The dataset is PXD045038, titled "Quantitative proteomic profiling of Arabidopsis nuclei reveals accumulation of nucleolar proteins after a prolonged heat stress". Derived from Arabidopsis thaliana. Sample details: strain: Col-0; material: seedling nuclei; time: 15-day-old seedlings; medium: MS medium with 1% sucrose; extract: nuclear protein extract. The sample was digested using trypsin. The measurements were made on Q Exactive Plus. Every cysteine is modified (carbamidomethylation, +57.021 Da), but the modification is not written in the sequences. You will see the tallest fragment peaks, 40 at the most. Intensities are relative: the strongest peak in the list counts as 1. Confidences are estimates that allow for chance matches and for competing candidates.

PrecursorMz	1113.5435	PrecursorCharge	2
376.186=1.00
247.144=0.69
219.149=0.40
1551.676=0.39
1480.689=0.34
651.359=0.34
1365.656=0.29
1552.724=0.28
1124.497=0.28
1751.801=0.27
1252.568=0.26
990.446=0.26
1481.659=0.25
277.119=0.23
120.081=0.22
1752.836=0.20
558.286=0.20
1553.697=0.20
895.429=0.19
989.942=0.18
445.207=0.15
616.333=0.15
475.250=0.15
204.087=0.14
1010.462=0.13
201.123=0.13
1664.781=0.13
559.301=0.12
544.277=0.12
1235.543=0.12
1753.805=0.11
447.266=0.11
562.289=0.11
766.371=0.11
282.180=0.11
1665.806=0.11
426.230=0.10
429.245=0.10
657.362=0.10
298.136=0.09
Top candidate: VFEVSLADLQNDEDNAYRK - very high, 99%
Modifications: none; Elemental formula: C96H148N26O35; Calculated mass: 2225.0600 Da; Source protein: Small ribosomal subunit protein eS1y (RPS3AB, Q42262); Species: Arabidopsis thaliana; Observed mass: 2225.072 Da; Order not fixed by the main ion series: V1-F2, N15-K19
Fragment assignments: 120.081 is imm F, 201.123 is int. SL, 219.149 is a2, 247.144 is b2, 277.119 is int. FE, 376.186 is b3, 475.250 is b4, 544.277 is b5-H2O, 562.289 is b5, 651.359 is y5, 657.362 is b6-H2O, 766.371 is y6, 895.429 is y7, 1010.462 is y8, 1124.497 is y9, 1235.543 is y10-NH3, 1252.568 is y10, 1365.656 is y11, 1480.689 is y12, 1551.676 is y13, 1664.781 is y14, 1751.801 is y15